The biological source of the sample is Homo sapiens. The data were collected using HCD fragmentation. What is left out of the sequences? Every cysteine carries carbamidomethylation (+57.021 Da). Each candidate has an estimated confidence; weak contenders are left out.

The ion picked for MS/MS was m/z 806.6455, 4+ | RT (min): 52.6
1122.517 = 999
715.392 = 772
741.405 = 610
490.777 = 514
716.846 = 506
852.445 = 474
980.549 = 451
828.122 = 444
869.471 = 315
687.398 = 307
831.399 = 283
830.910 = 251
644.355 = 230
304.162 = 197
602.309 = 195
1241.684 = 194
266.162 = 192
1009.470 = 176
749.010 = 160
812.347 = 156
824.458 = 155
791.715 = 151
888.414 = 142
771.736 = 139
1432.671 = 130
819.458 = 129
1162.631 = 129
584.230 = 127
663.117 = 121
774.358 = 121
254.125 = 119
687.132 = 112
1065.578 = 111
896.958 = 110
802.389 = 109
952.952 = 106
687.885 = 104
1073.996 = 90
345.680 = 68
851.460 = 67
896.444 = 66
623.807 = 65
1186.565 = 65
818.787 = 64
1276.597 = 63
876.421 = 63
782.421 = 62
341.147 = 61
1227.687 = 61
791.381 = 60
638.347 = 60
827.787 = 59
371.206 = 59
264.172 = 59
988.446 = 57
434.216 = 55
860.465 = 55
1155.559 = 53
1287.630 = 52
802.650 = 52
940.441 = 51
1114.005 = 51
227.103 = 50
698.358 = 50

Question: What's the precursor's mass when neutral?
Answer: Taking the proton mass 1.00728 off the m/z and then multiplying by 4 gives 3222.553 Da.

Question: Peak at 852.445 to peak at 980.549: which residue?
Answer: gap=128.104; residue=lysine (K); residue mass=128.095

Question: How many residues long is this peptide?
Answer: Peptide length = 27 residues.

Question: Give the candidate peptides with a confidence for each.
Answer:
- NRYPALHKPENQDIDWGALEGETREER: high, 99%

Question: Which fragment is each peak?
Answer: 227.10 (PE internal) | 254.13 (b2-NH3+) | 266.16 (HK internal) | 304.16 (y2+) | 341.15 (PEN internal) | 345.68 (y5++) | 434.22 (b3+) | 490.78 (b8++) | 584.23 (PENQD internal) | 602.31 (b5+) | 623.81 (y11++) | 687.40 (a6+) | 698.36 (b6-NH3+) | 715.39 (b6+) | 716.85 (y12++) | 774.36 (y13++) | 791.38 (y20+++) | 791.72 (y20+++ isotope) | 802.39 (b21+++) | 824.46 (a7+) | 830.91 (y14++) | 852.45 (b7+) | 876.42 (y7+) | 888.41 (y15++) | 896.44 (b15++) | 980.55 (b8+) | 988.45 (y8-NH3+) | 1009.47 (y17++) | 1074.00 (y18++) | 1114.01 (y19-NH3++) | 1122.52 (y19++) | 1186.57 (y20++) | 1432.67 (y12+)

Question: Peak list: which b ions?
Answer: b3, b5, b6, b7, b8, b15 and b21.

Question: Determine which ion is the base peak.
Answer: mz=1122.517; ion=y19++; description=the last 19 residues (PENQDIDWGALEGETREER), charge 2+

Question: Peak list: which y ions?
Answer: y2, y5, y7, y11, y12, y13, y14, y15, y17, y18, y19 and y20.

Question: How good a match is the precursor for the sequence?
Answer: The calculated m/z is 806.6433, so the error is +2.7 ppm.